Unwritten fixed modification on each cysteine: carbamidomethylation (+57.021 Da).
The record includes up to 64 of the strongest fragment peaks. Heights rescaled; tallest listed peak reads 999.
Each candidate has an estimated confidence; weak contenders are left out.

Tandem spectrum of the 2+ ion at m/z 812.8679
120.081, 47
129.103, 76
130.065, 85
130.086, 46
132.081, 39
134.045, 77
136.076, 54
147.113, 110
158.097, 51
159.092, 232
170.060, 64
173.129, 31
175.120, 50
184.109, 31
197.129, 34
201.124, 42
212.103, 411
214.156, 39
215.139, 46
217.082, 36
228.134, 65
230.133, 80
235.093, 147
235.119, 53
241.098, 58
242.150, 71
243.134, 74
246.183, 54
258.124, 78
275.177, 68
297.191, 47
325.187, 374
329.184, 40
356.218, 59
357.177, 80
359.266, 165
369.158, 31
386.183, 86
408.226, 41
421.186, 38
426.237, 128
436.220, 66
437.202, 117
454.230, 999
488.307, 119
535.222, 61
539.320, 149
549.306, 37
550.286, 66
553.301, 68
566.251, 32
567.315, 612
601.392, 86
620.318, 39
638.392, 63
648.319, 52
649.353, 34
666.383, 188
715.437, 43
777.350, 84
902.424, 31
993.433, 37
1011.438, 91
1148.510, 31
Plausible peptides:
1. WAQIDPHADNIETD (90%)
Mods: none
Calculated mass: 1623.7165 Da
Precursor mass error: +2.9 ppm
Share of listed intensity explained: 14%
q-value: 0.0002
Protein match: Bgt (CELE_F45H11.8, A0A2K5ATN1)
Residues: 68-81
Species: Caenorhabditis elegans
Measured neutral mass: 1623.721 Da
Order not fixed by the main ion series: W1-A2, I4-D5, P6-N10, I11-E12
Assigned peaks:
134.045,y1
159.092,immonium W
217.082,y2-H2O
235.093,y2
258.124,b2
369.158,b3-NH3
386.183,b3
566.251,b10-NH3^2
902.424,b8-NH3
993.433,y9-H2O
1011.438,y9
1148.510,b10

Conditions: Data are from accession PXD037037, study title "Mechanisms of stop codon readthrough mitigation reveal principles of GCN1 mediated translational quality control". Species listed for the study: Caenorhabditis elegans and Homo sapiens. Protease for the digest: trypsin. Instrument: Q Exactive HF (fragmentation by HCD).